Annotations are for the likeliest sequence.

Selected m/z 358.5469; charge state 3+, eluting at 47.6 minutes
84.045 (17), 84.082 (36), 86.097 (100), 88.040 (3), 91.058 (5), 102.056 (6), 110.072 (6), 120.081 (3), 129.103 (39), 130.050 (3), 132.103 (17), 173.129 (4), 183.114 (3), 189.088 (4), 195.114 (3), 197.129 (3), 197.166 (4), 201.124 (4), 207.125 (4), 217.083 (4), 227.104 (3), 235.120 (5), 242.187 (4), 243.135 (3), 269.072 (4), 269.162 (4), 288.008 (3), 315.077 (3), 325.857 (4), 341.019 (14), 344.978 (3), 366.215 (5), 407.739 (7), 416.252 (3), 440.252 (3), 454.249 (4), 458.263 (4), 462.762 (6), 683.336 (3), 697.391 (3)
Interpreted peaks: 84.05 (E-H2O immonium); 84.08 (K-NH3 immonium); 86.10 (L/I immonium); 88.04 (D immonium); 102.06 (a1+); 132.10 (y1+); 173.13 (int SL-CO); 183.11 (int SL-H2O); 201.12 (int SL); 242.19 (int LK); 243.14 (b2+); 407.74 (b7++); 416.25 (y7++); 440.25 (b4-H2O+); 458.26 (b4+); 462.76 (b8-H2O++)
Ranked matches: {"ELKSLKDQL": "45%", "KLSEKIDQL": "30%"}
The evidence is split between these peptides.

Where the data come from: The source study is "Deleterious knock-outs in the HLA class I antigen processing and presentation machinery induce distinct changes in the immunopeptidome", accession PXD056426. The sample analysed here came from Homo sapiens. The study examines how knocking out single genes of the HLA class I antigen processing and presentation machinery (B2M, TAP1, TAP2, TAPBP, IRF2, PDIA3, ERAP1, GANAB, SPPL3, CANX, CALR) in isogenic HAP1 cells changes the presented immunopeptidome compared with wild type cells. Three biological replicates per clone were immunoprecipitated for HLA-I peptides and measured by DDA and DIA, alongside shotgun proteomics. No protease was used to prepare these peptides. Instrument = Q Exactive HF; fragmentation = HCD.